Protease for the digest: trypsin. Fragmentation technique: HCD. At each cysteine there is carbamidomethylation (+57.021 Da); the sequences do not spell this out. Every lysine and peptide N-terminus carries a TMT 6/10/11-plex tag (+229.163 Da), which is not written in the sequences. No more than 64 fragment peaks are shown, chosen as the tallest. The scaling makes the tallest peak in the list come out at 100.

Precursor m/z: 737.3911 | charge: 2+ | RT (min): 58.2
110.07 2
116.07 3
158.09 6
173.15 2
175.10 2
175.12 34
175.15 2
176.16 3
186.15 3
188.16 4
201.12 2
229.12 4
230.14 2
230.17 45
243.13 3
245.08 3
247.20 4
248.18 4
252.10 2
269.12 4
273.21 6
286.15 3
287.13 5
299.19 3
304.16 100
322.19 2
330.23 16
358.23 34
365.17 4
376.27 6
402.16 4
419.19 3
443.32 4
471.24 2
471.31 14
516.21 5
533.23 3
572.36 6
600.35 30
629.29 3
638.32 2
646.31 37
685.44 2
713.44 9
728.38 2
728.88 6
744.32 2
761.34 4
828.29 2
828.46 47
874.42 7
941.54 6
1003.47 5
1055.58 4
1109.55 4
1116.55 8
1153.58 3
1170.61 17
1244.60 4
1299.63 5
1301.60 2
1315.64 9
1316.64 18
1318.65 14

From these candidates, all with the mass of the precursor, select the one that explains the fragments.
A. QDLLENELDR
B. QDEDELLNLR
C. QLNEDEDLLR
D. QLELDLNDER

Result: D, QLELDLNDER.

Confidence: almost certain, 99%
Fragment ions: 158.09 -> y1-NH3+; 175.12 -> y1+; 201.12 -> LD-CO internal; 229.12 -> LD internal; 230.17 -> whole tag; 243.13 -> LE internal; 245.08 -> DE internal; 286.15 -> y2-H2O+; 287.13 -> y2-NH3+; 304.16 -> y2+; 330.23 -> a1+; 358.23 -> b1+; 402.16 -> y3-NH3+; 419.19 -> y3+; 443.32 -> a2+; 471.24 -> LELD internal; 471.31 -> b2+; 516.21 -> y4-NH3+; 533.23 -> y4+; 572.36 -> a3+; 600.35 -> b3+; 629.29 -> y5-NH3+; 646.31 -> y5+; 685.44 -> a4+; 713.44 -> b4+; 728.38 -> p-H2O++; 728.88 -> p-NH3++; 744.32 -> y6-NH3+; 761.34 -> y6+; 828.46 -> b5+; 874.42 -> y7+; 941.54 -> b6+; 1003.47 -> y8+; 1055.58 -> b7+; 1116.55 -> y9+; 1153.58 -> b8-NH3+; 1170.61 -> b8+